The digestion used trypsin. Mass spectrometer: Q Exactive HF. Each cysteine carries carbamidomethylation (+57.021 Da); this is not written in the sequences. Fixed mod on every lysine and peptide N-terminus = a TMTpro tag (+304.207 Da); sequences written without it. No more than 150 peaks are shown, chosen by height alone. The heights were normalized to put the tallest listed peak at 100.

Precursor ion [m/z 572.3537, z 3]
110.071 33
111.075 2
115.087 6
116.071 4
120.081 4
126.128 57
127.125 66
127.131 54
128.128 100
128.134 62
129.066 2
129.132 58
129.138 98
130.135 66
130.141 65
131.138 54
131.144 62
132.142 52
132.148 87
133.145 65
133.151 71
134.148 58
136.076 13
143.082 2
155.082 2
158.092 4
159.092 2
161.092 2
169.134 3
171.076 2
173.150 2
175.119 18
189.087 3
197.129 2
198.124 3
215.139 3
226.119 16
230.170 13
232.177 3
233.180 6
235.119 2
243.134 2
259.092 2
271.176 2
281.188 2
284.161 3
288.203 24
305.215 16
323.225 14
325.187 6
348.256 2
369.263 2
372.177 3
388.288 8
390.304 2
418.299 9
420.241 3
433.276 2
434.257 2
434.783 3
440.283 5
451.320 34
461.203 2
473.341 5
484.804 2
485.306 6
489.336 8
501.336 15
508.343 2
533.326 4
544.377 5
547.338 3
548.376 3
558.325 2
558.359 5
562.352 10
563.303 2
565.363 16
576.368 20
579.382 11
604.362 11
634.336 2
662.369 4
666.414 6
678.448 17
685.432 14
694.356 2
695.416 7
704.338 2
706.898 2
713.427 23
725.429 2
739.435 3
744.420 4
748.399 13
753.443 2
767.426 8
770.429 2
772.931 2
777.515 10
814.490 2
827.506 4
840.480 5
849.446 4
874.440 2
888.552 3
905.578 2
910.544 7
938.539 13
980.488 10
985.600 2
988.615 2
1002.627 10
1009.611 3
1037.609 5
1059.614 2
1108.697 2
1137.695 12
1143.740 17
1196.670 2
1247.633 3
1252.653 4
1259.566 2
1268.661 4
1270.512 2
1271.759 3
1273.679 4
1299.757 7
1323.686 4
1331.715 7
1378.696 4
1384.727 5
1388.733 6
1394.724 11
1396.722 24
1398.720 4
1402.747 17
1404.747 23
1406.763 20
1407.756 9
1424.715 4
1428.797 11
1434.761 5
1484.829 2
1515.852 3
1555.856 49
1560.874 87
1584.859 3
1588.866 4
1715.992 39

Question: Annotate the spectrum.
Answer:
ion	m/z
y1 +K	451.320
y2 +N	565.363
y3 +L	678.448
y4 +V	777.515
y5 +Q	905.578
y6 +P	1002.627
b1 +L	418.299
b2 +A	489.336
b3 +S	576.368
b4 +H	713.427
b6 +PQ	938.539
b7 +V	1037.609
y5-NH3	888.552
y6-NH3	985.600
b3-H2O	558.359
b4-H2O	695.416
a1	390.304
a3	548.376
a4	685.432
a6	910.544
a7	1009.611
int. PQV	325.187
immonium H	110.071
intact tag	305.215
reporter ion	126.128
reporter ion	127.125
reporter ion	127.131
reporter ion	128.128
reporter ion	128.134
reporter ion	129.132
reporter ion	129.138
reporter ion	130.135
reporter ion	130.141
reporter ion	131.138
reporter ion	131.144
reporter ion	132.142
reporter ion	132.148
reporter ion	133.145
reporter ion	133.151
reporter ion	134.148
immonium H iso1	111.075

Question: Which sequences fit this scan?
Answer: LASHPQVLNK
ID confidence: confident, 99%

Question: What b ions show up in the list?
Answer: b1, b2, b3, b4, b6 and b7.

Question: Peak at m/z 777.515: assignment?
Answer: m/z 777.515, ion y4, the last 4 residues (VLNK), charge 1+.